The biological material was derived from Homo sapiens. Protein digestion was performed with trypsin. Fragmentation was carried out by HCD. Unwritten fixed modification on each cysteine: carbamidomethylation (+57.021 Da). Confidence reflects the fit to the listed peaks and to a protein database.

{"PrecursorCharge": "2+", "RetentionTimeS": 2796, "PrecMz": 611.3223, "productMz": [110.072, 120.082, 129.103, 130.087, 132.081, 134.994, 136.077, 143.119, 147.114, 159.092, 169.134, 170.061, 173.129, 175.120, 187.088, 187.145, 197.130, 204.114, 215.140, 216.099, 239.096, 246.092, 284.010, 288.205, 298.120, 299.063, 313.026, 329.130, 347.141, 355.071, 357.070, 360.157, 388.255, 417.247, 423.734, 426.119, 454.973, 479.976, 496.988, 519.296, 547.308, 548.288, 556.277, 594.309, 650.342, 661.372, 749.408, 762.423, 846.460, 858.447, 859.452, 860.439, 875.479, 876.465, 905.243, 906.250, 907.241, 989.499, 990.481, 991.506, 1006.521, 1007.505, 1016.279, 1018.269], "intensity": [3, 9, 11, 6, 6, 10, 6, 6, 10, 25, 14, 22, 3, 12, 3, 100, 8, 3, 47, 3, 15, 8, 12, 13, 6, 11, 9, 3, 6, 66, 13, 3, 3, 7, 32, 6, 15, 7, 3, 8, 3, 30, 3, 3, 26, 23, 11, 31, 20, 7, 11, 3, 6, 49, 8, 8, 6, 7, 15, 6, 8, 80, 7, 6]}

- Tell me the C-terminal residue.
  Arginine, written R.

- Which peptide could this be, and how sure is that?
  TLMNTIMQ(+0.98)LR (confident)

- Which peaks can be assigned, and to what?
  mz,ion
175.120,y1
187.145,a2
197.130,b2-H2O
215.140,b2
216.099,int. NT
246.092,int. MN
288.205,y2
329.130,int. MNT-H2O
347.141,int. MNT
417.247,y3
548.288,y4
661.372,y5
762.423,y6
858.447,y7-H2O
876.465,y7
989.499,y8-H2O
990.481,y8-NH3
1007.505,y8